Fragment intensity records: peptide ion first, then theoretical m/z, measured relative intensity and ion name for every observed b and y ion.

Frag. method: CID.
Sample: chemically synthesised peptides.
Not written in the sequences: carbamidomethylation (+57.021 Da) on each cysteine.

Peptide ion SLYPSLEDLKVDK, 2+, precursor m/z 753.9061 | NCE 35
262.140 <3> [y2]
359.211 <1> [y6^2]
361.208 <4> [y3]
364.187 <7> [b3]
423.732 <1> [y7^2]
461.239 <1> [b4]
480.274 <1> [y8^2]
489.303 <3> [y4]
523.790 <4> [y9^2]
548.271 <1> [b5]
572.316 <100> [y10^2]
573.806 <1> [b10^2]
602.387 <8> [y5]
623.340 <1> [b11^2]
653.848 <91> [y11^2]
661.356 <4> [b6]
680.853 <1> [b12^2]
710.390 <3> [y12^2]
717.414 <8> [y6]
790.398 <2> [b7]
846.457 <13> [y7]
905.425 <2> [b8]
959.541 <7> [y8]
1018.509 <2> [b9]
1046.573 <8> [y9]
1143.626 <83> [y10]
1146.604 <3> [b10]
1245.672 <4> [b11]
1306.689 <5> [y11]
1360.699 <4> [b12]

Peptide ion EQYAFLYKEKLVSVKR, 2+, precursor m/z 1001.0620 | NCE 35
303.214 <2> [y2]
402.282 <2> [y3]
421.172 <4> [b3]
479.806 <1> [y8^2]
489.314 <22> [y4]
492.209 <3> [b4]
522.263 <1> [b8^2]
543.853 <2> [y9^2]
588.383 <19> [y5]
625.385 <4> [y10^2]
639.277 <5> [b5]
681.927 <8> [y11^2]
701.467 <30> [y6]
707.374 <3> [b11^2]
752.361 <9> [b6]
755.461 <16> [y12^2]
790.980 <22> [y13^2]
800.424 <1> [b13^2]
829.562 <47> [y7]
849.959 <1> [b14^2]
872.511 <40> [y14^2]
914.006 <4> [b15^2]
915.425 <8> [b7]
936.541 <24> [y15^2]
958.604 <67> [y8]
1043.520 <2> [b8]
1086.699 <75> [y9]
1172.562 <14> [b9]
1249.763 <100> [y10]
1300.657 <9> [b10]
1362.847 <51> [y11]
1413.741 <6> [b11]
1509.915 <30> [y12]
1512.810 <15> [b12]
1580.952 <12> [y13]
1599.842 <3> [b13]
1698.910 <9> [b14]
1744.016 <5> [y14]
1827.005 <14> [b15]

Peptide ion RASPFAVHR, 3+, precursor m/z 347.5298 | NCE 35
156.593 <14> [y2^2]
158.092 <1> [b3^2]
175.119 <16> [y1]
206.127 <43> [y3^2]
206.619 <43> [b4^2]
228.146 <4> [b2]
241.645 <32> [y4^2]
280.153 <10> [b5^2]
312.178 <76> [y2]
315.178 <62> [b3]
315.180 <62> [y5^2]
315.672 <62> [b6^2]
363.706 <4> [y6^2]
365.206 <2> [b7^2]
407.222 <2> [y7^2]
411.246 <90> [y3]
412.230 <36> [b4]
433.735 <14> [b8^2]
442.741 <5> [y8^2]
482.283 <100> [y4]
559.299 <60> [b5]
629.352 <5> [y5]
630.336 <45> [b6]
726.405 <1> [y6]
729.404 <6> [b7]
813.437 <1> [y7]

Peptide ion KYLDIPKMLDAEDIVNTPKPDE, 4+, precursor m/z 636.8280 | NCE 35
203.128 <1> [b3^2]
263.087 <1> [y2]
292.166 <1> [b2]
293.148 <2> [y5^2]
317.184 <1> [b5^2]
343.671 <1> [y6^2]
360.140 <6> [y3]
368.216 <1> [b9^3]
400.693 <2> [y7^2]
405.250 <1> [b3]
430.237 <1> [b11^3]
450.227 <3> [y8^2]
473.251 <1> [b12^3]
488.235 <2> [y4]
495.278 <1> [b8^2]
506.769 <1> [y9^2]
511.594 <4> [b13^3]
520.277 <6> [b4]
549.288 <13> [b14^3]
551.820 <2> [b9^2]
582.311 <21> [b15^3]
585.288 <24> [y5]
605.633 <2> [y16^3]
609.334 <5> [b10^2]
620.326 <5> [b16^3]
644.852 <2> [b11^2]
654.008 <16> [b17^3]
664.322 <1> [y12^2]
686.336 <8> [y6]
686.359 <8> [b18^3]
709.373 <7> [b12^2]
729.057 <5> [b19^3]
751.715 <1> [y20^3]
761.408 <6> [b20^3]
766.887 <67> [b13^2]
778.378 <1> [y14^2]
800.378 <91> [y7]
806.070 <1> [y21^3]
823.429 <100> [b14^2]
858.508 <1> [b7]
872.963 <28> [b15^2]
899.447 <5> [y8]
907.946 <1> [y16^2]
929.985 <18> [b16^2]
956.472 <1> [y17^2]
980.508 <8> [b17^2]
989.549 <1> [b8]
1012.531 <1> [y9]
1070.528 <1> [y19^2]
1102.633 <1> [b9]
1127.558 <1> [y10]
1141.609 <1> [b20^2]
1208.601 <1> [y21^2]
1217.660 <1> [b10]
1256.600 <1> [y11]
1288.697 <1> [b11]
1417.740 <1> [b12]
1532.766 <1> [b13]

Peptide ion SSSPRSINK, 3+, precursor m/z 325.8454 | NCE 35
131.081 <1> [y2^2]
147.113 <8> [y1]
175.071 <11> [b2]
231.140 <1> [y4^2]
258.132 <1> [b5^2]
261.156 <1> [y2]
262.103 <27> [b3]
301.648 <1> [b6^2]
309.190 <3> [y5^2]
357.716 <8> [y6^2]
358.190 <4> [b7^2]
359.156 <1> [b4]
374.240 <1> [y3]
401.233 <100> [y7^2]
415.212 <2> [b8^2]
444.749 <19> [y8^2]
461.272 <1> [y4]
515.257 <1> [b5]
715.373 <1> [b7]

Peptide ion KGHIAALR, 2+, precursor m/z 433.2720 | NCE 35
175.119 <29> [y1]
186.124 <6> [b2]
254.156 <8> [b5^2]
272.184 <3> [y5^2]
288.203 <12> [y2]
323.183 <15> [b3]
340.714 <100> [y6^2]
346.216 <4> [b7^2]
359.240 <20> [y3]
369.224 <57> [y7^2]
430.277 <1> [y4]
436.267 <1> [b4]
507.304 <15> [b5]
543.361 <61> [y5]
578.341 <4> [b6]
680.420 <18> [y6]
691.425 <12> [b7]
737.442 <45> [y7]

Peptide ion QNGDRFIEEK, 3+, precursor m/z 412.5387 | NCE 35
147.113 <11> [y1]
203.103 <1> [y3^2]
243.109 <6> [b2]
259.645 <14> [y4^2]
276.155 <75> [y2]
286.133 <1> [b5^2]
300.130 <1> [b3]
333.179 <4> [y5^2]
405.198 <46> [y3]
411.229 <4> [y6^2]
416.209 <1> [b7^2]
468.743 <8> [y7^2]
480.730 <31> [b8^2]
497.254 <100> [y8^2]
518.282 <29> [y4]
545.252 <34> [b9^2]
554.275 <49> [y9^2]
665.350 <5> [y5]
718.327 <2> [b6]
821.452 <1> [y6]
831.411 <1> [b7]
960.453 <1> [b8]
993.500 <1> [y8]

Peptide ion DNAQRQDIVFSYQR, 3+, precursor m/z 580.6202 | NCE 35
175.119 <2> [y1]
230.077 <2> [b2]
277.140 <1> [y4^2]
293.141 <1> [b5^2]
301.114 <2> [b3]
303.178 <3> [y2]
350.674 <19> [y5^2]
357.170 <1> [b6^2]
400.208 <15> [y6^2]
414.683 <8> [b7^2]
429.173 <2> [b4]
466.241 <23> [y3]
471.225 <39> [b8^2]
514.264 <3> [y8^2]
520.760 <96> [b9^2]
553.273 <49> [y4]
585.274 <4> [b5]
594.294 <20> [b10^2]
637.810 <21> [b11^2]
656.344 <3> [y10^2]
700.341 <100> [y5]
713.333 <8> [b6]
719.341 <4> [b12^2]
720.373 <6> [y11^2]
755.892 <12> [y12^2]
783.371 <4> [b13^2]
799.410 <40> [y6]
812.913 <2> [y13^2]
828.359 <16> [b7]
912.494 <2> [y7]
941.444 <17> [b8]
1027.521 <1> [y8]
1040.512 <11> [b9]
1187.580 <1> [b10]
1274.612 <1> [b11]

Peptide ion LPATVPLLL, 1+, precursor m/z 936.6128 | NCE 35
455.323 <100> [y4]
482.297 <62> [b5]
554.391 <9> [y5]
579.350 <3> [b6]
655.439 <3> [y6]
692.434 <26> [b7]
726.476 <1> [y7]
805.518 <56> [b8]
823.529 <7> [y8]

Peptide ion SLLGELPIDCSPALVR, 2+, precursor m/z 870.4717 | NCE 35
274.187 <1> [y2]
314.207 <1> [b3]
371.229 <1> [b4]
387.271 <1> [y3]
458.309 <1> [y4]
459.229 <1> [y8^2]
500.271 <5> [b5]
515.771 <1> [y9^2]
555.361 <6> [y5]
564.298 <5> [y10^2]
613.356 <13> [b6]
620.840 <5> [y11^2]
642.393 <5> [y6]
685.361 <1> [y12^2]
710.408 <1> [b7]
713.872 <4> [y13^2]
770.414 <14> [y14^2]
802.424 <6> [y7]
823.492 <3> [b8]
826.956 <1> [y15^2]
917.451 <10> [y8]
938.519 <2> [b9]
1030.535 <2> [y9]
1098.550 <2> [b10]
1127.588 <100> [y10]
1185.582 <3> [b11]
1240.672 <13> [y11]
1282.635 <1> [b12]
1353.672 <1> [b13]
1369.714 <1> [y12]
1426.736 <3> [y13]
1466.756 <2> [b14]
1539.820 <1> [y14]
1565.824 <3> [b15]

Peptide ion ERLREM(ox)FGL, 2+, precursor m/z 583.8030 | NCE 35
189.123 <5> [y2]
278.172 <3> [b4^2]
286.151 <6> [b2]
336.192 <6> [y3]
342.693 <14> [b5^2]
384.689 <3> [y6^2]
399.235 <3> [b3]
416.211 <5> [b6^2]
441.231 <1> [y7^2]
483.227 <5> [y4]
489.745 <4> [b7^2]
518.256 <17> [b8^2]
519.282 <100> [y8^2]
555.336 <14> [b4]
612.270 <1> [y5]
684.379 <7> [b5]
768.371 <3> [y6]
831.414 <1> [b6]
881.455 <8> [y7]
978.483 <1> [b7]
1035.504 <1> [b8]
1037.556 <1> [y8]

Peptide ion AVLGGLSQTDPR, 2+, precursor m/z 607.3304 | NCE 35
171.113 <1> [b2]
175.119 <2> [y1]
272.172 <100> [y2]
284.197 <4> [b3]
341.218 <4> [b4]
352.172 <1> [y6^2]
387.199 <6> [y3]
398.240 <5> [b5]
437.225 <1> [y8^2]
465.736 <1> [y9^2]
488.246 <11> [y4]
511.324 <19> [b6]
522.278 <60> [y10^2]
571.812 <1> [y11^2]
598.356 <15> [b7]
616.305 <8> [y5]
703.337 <42> [y6]
726.414 <10> [b8]
816.421 <8> [y7]
827.462 <10> [b9]
873.442 <13> [y8]
930.464 <31> [y9]
942.489 <99> [b10]
1039.542 <1> [b11]
1043.548 <8> [y10]

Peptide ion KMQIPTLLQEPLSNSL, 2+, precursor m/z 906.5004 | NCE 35
260.143 <2> [b2]
333.177 <1> [y3]
388.201 <4> [b3]
420.209 <4> [y4]
463.281 <1> [b8^2]
501.285 <50> [b4]
527.310 <1> [b9^2]
533.293 <1> [y5]
591.831 <1> [b10^2]
598.338 <2> [b5]
630.346 <78> [y6]
640.358 <2> [b11^2]
699.386 <12> [b6]
740.416 <4> [b13^2]
759.388 <26> [y7]
797.437 <13> [b14^2]
812.470 <59> [b7]
840.953 <30> [b15^2]
887.447 <30> [y8]
925.554 <44> [b8]
1000.531 <41> [y9]
1053.613 <49> [b9]
1113.615 <11> [y10]
1182.655 <100> [b10]
1214.663 <2> [y11]
1279.708 <2> [b11]
1311.715 <83> [y12]
1392.792 <25> [b12]
1424.800 <7> [y13]
1479.824 <9> [b13]
1552.858 <2> [y14]
1593.867 <1> [b14]
1680.899 <1> [b15]
1683.899 <1> [y15]

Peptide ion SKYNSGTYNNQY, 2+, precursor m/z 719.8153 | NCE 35
216.134 <6> [b2]
310.140 <6> [y2]
319.151 <1> [b6^2]
379.198 <6> [b3]
424.183 <9> [y3]
451.206 <1> [b8^2]
493.241 <19> [b4]
508.228 <1> [b9^2]
538.226 <13> [y4]
565.249 <13> [b10^2]
580.273 <14> [b5]
629.278 <100> [b11^2]
637.294 <9> [b6]
676.299 <4> [y11^2]
701.289 <28> [y5]
738.342 <19> [b7]
802.337 <7> [y6]
859.358 <13> [y7]
901.405 <27> [b8]
946.390 <25> [y8]
1015.448 <23> [b9]
1060.433 <7> [y9]
1129.491 <19> [b10]
1223.496 <24> [y10]
1257.549 <4> [b11]
1351.591 <1> [y11]